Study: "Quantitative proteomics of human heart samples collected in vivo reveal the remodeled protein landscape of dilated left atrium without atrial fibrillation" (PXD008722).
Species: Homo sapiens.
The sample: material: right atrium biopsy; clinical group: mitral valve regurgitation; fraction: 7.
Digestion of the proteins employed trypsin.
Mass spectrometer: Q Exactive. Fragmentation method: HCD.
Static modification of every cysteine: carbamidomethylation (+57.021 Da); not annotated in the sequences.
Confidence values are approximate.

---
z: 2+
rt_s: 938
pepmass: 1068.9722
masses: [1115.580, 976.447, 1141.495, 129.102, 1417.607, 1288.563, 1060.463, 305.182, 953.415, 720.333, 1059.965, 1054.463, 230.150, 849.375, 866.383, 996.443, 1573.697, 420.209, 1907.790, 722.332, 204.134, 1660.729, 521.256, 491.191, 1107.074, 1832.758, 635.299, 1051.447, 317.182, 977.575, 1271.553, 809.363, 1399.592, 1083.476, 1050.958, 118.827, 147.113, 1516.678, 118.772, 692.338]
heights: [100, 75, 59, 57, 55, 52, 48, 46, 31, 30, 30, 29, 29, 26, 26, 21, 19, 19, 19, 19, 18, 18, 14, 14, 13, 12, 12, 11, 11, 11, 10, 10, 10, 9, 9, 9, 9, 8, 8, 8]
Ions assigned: 1141.495 is y12, 129.102 is y1-H2O, 1417.607 is y14, 1288.563 is y13, 1060.463 is prec-NH3^2, 305.182 is y3, 953.415 is y10, 720.333 is b7, 1059.965 is prec-H2O^2, 1054.463 is y11, 230.150 is b2, 849.375 is b8, 866.383 is y9, 996.443 is b9, 1573.697 is y16, 420.209 is y4, 1907.790 is y19, 722.332 is y7, 204.134 is y2, 1660.729 is y17, 521.256 is y5, 1832.758 is b18, 635.299 is y6, 317.182 is b3, 1271.553 is b12, 809.363 is y8, 1399.592 is y14-H2O, 1083.476 is b10, 147.113 is y1, 1516.678 is y15, 692.338 is a7
Proposed sequence: TKSCSGVEFSTSGSSNTDTGK
Estimated probability: 99%
Mods: only the fixed ones
Formula: C84H137N25O38S
Monoisotopic mass: 2135.9277 Da
Precursor error: +1.0 ppm
Bond coverage: 19 of 20
Protein match: Non-selective voltage-gated ion channel VDAC2 (VDAC2, P45880)
Protein positions: 44-64
Protein's organism: Homo sapiens
Measured neutral mass: 2135.930 Da
Residues the ladder does not order: T1-K2